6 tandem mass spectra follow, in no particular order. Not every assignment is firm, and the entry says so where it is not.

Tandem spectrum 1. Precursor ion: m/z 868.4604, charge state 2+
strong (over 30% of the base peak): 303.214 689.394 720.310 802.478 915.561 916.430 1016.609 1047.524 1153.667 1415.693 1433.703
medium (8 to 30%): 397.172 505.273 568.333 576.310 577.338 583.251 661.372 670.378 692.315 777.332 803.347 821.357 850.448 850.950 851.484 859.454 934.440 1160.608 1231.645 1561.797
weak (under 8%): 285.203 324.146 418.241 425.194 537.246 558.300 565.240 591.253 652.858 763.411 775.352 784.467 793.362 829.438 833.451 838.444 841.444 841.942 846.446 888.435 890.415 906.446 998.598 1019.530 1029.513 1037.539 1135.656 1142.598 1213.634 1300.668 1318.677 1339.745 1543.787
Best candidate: RLYEEWGIALSDKR
Est. probability: 75%
Labelled peaks:
285.20	y2-H2O
303.21	y2
418.24	y3
505.27	y4
689.39	y6
784.47	y7-H2O
802.48	y7
859.45	precursor-H2O++
906.45	a7
916.43	b7-H2O
934.44	b7
1019.53	a8
1029.51	b8-H2O
1047.52	b8
1213.63	b10-H2O
1231.65	b10
1300.67	b11-H2O
1318.68	b11
1415.69	b12-H2O
1433.70	b12
1543.79	b13-H2O
1561.80	b13

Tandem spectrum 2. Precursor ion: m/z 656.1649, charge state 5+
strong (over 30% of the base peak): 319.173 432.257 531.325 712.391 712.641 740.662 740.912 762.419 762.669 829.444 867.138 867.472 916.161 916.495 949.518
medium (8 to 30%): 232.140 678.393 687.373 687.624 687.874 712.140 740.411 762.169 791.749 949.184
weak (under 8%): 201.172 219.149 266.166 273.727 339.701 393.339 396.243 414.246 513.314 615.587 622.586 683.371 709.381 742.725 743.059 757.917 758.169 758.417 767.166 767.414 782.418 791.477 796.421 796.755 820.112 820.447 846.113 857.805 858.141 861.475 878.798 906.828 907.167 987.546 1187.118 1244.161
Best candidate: IVQFQSKPNTILLPHHADADFLLFVLSGR
Est. probability: 90%
Labelled peaks:
232.14	y2
266.17	y5++
319.17	y3
339.70	y6++
396.24	y7++
414.25	y4-H2O
432.26	y4
513.31	y5-H2O
531.33	y5
678.39	y6
742.73	b20+++
743.06	b20+++ isotope
791.48	y7
791.75	b21+++
829.44	b22+++
867.14	b23+++
867.47	b23+++ isotope
916.16	b24+++
916.50	b24+++ isotope
949.18	b25+++
949.52	b25+++ isotope
1187.12	b21++

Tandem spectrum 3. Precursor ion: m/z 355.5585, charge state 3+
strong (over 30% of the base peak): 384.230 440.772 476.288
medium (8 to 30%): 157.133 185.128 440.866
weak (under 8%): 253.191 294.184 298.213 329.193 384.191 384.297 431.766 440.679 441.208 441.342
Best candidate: LAIPVNKPGR
Est. probability: 90%
Labelled peaks:
157.13	a2
185.13	b2
294.18	y8+++
298.21	b3
329.19	y3
384.23	y7++
440.77	y8++
476.29	y9++

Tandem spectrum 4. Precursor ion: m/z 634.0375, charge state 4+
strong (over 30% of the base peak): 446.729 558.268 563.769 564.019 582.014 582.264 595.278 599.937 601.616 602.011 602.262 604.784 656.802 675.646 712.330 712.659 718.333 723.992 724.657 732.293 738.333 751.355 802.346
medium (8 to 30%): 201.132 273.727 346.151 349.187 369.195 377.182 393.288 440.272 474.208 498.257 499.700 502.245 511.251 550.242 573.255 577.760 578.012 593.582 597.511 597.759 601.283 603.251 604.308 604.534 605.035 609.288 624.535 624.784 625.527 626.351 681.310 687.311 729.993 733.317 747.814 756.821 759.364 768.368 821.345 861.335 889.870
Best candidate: (pyro)-QPHQEEEHEQKEEHEWHRK
Est. probability: 99%
Labelled peaks:
346.15	b3
369.20	y5-H2O++
440.27	y3
446.73	y6++
474.21	b4
499.70	b8++
502.25	y7-H2O++
511.25	y7++
558.27	y12+++
582.01	y17++++
582.26	y17++++ isotope
593.58	b14+++
601.28	y13+++
601.62	y13+++ isotope
603.25	b5
609.29	int(EWHR)
626.35	y4
687.31	y15+++
729.99	y16+++
732.29	b6
747.81	b12-H2O++
756.82	b12++
759.36	y11-H2O++
768.37	y11++
821.35	b13++
861.34	b7
889.87	b14++

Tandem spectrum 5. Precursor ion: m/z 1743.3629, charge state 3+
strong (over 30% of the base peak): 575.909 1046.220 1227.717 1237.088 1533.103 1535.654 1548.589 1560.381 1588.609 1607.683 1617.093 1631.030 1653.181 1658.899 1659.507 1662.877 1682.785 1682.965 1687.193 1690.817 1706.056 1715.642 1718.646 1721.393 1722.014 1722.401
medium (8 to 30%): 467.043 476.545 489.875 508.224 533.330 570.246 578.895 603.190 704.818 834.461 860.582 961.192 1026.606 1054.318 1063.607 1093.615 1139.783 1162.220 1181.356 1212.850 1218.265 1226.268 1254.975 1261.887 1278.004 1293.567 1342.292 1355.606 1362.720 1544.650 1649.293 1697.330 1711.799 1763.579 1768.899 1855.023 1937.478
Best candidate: no peptide assigned

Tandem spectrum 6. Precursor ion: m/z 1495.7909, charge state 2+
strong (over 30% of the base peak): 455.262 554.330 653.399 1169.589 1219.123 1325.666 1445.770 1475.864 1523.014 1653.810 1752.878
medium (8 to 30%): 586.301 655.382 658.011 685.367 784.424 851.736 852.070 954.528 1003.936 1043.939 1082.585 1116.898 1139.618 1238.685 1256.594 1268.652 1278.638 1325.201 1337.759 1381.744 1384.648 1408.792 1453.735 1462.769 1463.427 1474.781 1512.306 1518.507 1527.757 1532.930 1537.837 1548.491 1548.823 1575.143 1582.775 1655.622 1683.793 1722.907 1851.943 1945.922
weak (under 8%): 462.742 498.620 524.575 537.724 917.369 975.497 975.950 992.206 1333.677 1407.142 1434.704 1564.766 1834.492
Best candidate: M(ox)EPSGSLFPSLVVVGHVVTLAAVWHWR
Est. probability: 35%
Labelled peaks:
1139.62	y9
1238.69	y10
1337.76	y11
1474.78	y12
1653.81	b16
1752.88	b17
1851.94	b18

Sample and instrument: Digestion protease: trypsin. Instrument used: LTQ Orbitrap. Fragmentation used: CID.